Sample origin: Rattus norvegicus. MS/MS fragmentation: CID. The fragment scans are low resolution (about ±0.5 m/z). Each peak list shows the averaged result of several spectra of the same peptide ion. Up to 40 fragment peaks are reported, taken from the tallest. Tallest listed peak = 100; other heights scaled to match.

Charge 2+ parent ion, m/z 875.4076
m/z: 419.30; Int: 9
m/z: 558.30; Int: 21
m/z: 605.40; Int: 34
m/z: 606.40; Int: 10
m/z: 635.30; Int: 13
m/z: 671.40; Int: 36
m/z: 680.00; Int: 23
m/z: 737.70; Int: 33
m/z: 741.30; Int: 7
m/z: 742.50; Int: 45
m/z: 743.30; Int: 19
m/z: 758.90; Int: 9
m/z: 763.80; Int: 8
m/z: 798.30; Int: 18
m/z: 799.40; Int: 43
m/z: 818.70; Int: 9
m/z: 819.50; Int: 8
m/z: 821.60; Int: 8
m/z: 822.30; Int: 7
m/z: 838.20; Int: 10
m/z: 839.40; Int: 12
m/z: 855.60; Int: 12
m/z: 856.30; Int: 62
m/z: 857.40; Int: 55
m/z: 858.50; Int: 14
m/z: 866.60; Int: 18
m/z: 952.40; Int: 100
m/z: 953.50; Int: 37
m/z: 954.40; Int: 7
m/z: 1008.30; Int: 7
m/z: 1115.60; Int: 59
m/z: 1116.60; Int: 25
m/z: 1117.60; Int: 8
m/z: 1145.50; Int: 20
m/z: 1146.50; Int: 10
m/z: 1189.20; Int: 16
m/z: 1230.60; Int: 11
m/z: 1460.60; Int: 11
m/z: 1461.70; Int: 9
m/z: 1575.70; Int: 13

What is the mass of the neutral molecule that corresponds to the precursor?
Multiplying (m/z − 1.00728) by 2 gives a neutral mass of 1748.801 Da.

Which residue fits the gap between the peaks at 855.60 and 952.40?
Taking the difference yields 96.80, in agreement with proline (P), residue mass 97.05.

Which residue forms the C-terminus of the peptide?
Arginine, written R.

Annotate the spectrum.
419.30 y3
558.30 y9^2
605.40 y5
606.40 y5 M+1
635.30 b5
680.00 y11^2
737.70 y12^2
742.50 y6
798.30 b6
855.60 y7
866.60 precursor-H2O^2
952.40 y8
953.50 y8 M+1
1008.30 b8
1115.60 y9
1116.60 y9 M+1
1145.50 b9
1146.50 b9 M+1
1230.60 y10
1460.60 b12
1461.70 b12 M+1
1575.70 b13

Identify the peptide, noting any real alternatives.
LYDQDYPIHSVEDR
Probability correct: 99%
Could also be: none